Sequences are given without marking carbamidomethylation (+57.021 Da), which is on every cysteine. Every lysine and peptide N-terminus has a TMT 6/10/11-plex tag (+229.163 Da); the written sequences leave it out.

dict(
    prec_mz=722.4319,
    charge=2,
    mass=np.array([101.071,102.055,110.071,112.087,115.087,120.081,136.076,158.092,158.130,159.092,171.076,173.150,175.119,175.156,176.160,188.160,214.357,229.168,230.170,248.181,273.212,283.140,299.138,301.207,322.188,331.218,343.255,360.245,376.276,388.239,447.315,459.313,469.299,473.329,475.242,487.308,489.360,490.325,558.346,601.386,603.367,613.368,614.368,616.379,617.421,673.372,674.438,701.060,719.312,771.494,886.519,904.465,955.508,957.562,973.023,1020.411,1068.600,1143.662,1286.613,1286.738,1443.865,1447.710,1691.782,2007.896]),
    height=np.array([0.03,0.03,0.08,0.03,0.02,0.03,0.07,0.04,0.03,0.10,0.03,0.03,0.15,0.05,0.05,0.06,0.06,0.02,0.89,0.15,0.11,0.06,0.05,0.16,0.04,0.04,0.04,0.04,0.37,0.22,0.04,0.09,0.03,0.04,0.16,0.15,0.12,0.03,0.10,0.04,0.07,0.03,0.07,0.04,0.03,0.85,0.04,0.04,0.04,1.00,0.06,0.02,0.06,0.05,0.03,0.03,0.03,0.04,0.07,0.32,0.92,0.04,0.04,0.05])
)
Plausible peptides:
#1 ASVADPGQLK | high, 99%
Modifications: only the fixed ones
Molecular formula: C58[13C]8H112N14[15N]2O19
Calculated monoisotopic mass: 1442.8499 Da
Precursor mass error: -0.4 ppm
Explained intensity: 69%
Cleavages seen: 9 of 9
Protein's organism: Homo sapiens
Observed mass: 1442.849 Da
Order not fixed by the main ion series: none
Explained peaks:
imm Q 101.071
intact tag 230.170
a1+ 273.212
PGQ internal 283.140
b1+ 301.207
a2+ 360.245
y1+ 376.276
b2+ 388.239
a3+ 459.313
b3-H2O+ 469.299
b3+ 487.308
y2+ 489.360
b4+ 558.346
y3+ 617.421
b5+ 673.372
y4+ 674.438
y5+ 771.494
y6+ 886.519
b8+ 955.508
y7+ 957.562
y9+ 1143.662
prec+ 1443.865

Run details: Source species: Homo sapiens. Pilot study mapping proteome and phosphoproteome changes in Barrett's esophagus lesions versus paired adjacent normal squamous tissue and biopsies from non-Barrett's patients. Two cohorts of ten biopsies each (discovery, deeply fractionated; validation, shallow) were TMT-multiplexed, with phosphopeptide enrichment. Recorded for this sample: material: esophageal biopsy; multiplexed: Barrett's esophagus, paired adjacent normal and non-Barrett's control biopsies. Digestion of the proteins employed trypsin. Recorded on Q Exactive HF-X. Where isotope peaks gave a fragment's charge, it was converted to its singly charged m/z.